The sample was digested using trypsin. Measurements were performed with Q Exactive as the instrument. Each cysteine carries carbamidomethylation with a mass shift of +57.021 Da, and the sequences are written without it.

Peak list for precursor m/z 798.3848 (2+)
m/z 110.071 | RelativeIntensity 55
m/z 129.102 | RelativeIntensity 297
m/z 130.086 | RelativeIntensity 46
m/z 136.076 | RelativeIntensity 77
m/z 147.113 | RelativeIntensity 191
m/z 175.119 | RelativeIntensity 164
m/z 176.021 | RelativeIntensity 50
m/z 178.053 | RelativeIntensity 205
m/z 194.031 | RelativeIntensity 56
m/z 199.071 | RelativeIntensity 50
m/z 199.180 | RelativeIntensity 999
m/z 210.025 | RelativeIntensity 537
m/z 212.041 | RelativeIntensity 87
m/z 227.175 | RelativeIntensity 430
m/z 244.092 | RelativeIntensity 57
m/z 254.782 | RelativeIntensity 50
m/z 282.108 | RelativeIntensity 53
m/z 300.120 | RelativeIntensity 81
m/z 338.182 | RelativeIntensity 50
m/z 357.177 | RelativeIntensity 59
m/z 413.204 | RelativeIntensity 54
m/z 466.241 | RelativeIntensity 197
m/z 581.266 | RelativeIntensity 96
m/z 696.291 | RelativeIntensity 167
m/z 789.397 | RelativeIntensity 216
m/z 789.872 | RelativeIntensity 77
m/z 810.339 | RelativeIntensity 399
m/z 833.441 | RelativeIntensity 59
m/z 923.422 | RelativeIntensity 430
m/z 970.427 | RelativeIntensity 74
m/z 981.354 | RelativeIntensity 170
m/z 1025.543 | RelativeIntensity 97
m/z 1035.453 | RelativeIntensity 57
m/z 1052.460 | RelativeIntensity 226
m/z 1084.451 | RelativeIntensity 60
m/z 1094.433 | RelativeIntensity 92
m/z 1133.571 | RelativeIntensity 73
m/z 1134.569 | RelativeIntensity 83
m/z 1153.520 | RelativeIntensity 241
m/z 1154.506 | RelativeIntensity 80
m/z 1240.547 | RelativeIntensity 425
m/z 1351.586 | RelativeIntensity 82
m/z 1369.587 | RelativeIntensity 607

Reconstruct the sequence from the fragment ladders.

Converting the precursor at m/z 798.3848 (2+) to neutral mass gives 1594.755 Da.

Reading the y ions from the C-terminus, with water plus a proton (19.018) as the start:
y1 175.119: +156.101 = R
y2 338.182: +163.063 = Y
y3 466.241: +128.059 = Q
y4 581.266: +115.025 = D
y5 696.291: +115.025 = D
y6 810.339: +114.048 = N
y7 923.422: +113.083 = L/I
y8 1052.460: +129.038 = E
y9 1153.520: +101.060 = T
y10 1240.547: +87.027 = S
y11 1369.587: +129.040 = E
What remains between the final y ion and the whole peptide (MH+)? 226.18 = maybe L/I + L/I

The steps fix [gap 226.18]ESTELNDDQYR, where a mass stands for residues that they leave open. Mass does not tell L from I, so L stands for either.

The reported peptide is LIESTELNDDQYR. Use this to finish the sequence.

Gap 226.18 -> LI (226.168)
Whole peptide: calculated 1594.747 Da, measured 1594.755.

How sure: secure
Peak identities: 136.076 (imm Y) | 175.119 (y1) | 199.180 (a2) | 227.175 (b2) | 244.092 (internal-DQ) | 338.182 (y2) | 357.177 (internal-ELN) | 466.241 (y3) | 581.266 (y4) | 696.291 (y5) | 789.872 (precursor-17^2+) | 810.339 (y6) | 923.422 (y7) | 1052.460 (y8) | 1153.520 (y9) | 1240.547 (y10) | 1351.586 (y11-18) | 1369.587 (y11)